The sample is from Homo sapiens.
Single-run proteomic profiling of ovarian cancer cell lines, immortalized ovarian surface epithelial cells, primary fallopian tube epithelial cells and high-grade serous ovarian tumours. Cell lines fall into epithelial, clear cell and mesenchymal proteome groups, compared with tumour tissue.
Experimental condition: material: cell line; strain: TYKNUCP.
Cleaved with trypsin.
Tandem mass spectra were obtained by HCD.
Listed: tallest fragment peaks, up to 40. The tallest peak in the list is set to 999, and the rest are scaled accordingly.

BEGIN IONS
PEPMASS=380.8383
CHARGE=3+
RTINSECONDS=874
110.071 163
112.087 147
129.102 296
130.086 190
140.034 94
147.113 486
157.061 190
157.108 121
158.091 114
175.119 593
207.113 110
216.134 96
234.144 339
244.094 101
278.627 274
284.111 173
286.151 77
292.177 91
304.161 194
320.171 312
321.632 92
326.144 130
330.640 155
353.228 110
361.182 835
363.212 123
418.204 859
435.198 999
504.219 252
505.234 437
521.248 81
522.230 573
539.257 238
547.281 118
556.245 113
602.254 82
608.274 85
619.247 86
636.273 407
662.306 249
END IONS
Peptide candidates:
1. RYDSNSGGER [almost certain, 99%]
Modifications: none; Formula: C44H69N17O19; Calculated mass: 1139.4956 Da; Mass error: -2.2 ppm; Cleavages seen: 8 of 9; Neutral mass: 1139.493 Da
Fragment matches:
435.198: b3
418.204: y4
361.182: y3
175.119: y1
522.230: b4
505.234: y5
636.273: b5
320.171: b2
504.219: b4-H2O
304.161: y2
112.087: imm(R-NH3)
157.108: y1-H2O
158.091: y1-NH3
244.094: int(GGE)
292.177: a2
619.247: b5-NH3
608.274: a5
602.254: y6-NH3
286.151: y2-H2O